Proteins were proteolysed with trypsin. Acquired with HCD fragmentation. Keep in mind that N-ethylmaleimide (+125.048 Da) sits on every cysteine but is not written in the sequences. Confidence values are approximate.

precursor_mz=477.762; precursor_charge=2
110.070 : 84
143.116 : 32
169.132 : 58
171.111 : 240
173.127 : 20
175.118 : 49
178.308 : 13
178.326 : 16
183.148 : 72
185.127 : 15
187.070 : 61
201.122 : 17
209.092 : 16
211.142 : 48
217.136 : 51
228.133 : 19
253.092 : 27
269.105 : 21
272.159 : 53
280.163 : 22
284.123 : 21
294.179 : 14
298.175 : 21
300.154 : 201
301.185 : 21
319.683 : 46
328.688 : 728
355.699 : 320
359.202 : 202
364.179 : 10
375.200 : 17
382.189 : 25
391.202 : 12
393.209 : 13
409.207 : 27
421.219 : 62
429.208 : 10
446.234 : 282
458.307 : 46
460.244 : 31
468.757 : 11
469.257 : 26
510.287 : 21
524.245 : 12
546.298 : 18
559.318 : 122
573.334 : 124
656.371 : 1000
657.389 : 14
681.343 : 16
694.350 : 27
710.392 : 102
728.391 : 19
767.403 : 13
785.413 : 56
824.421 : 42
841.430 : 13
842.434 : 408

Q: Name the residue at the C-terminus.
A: R = arginine.

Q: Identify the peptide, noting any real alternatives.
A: LMHDVLAR [99%]

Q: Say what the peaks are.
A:
| m/z | ion |
|---|---|
| 355.699 | y6^2 |
| 573.334 | y5 |
| 710.392 | y6 |
| 110.070 | imm(H) |
| 421.219 | y7^2 |
| 217.136 | a2 |
| 175.118 | y1 |
| 458.307 | y4 |
| 382.189 | b3 |
| 841.430 | y7 |
| 468.757 | p-H2O^2 |
| 364.179 | b3-H2O |

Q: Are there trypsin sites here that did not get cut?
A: No, none.

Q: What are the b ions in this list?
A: b3.

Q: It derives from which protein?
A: Xaa-Pro dipeptidase (Rt10032_c05g2527, A0A511KDQ5, Rhodotorula toruloides), residues 327 to 334; it is shared, with other genes numbering 2.

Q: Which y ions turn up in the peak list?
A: y1, y4, y5, y6 and y7.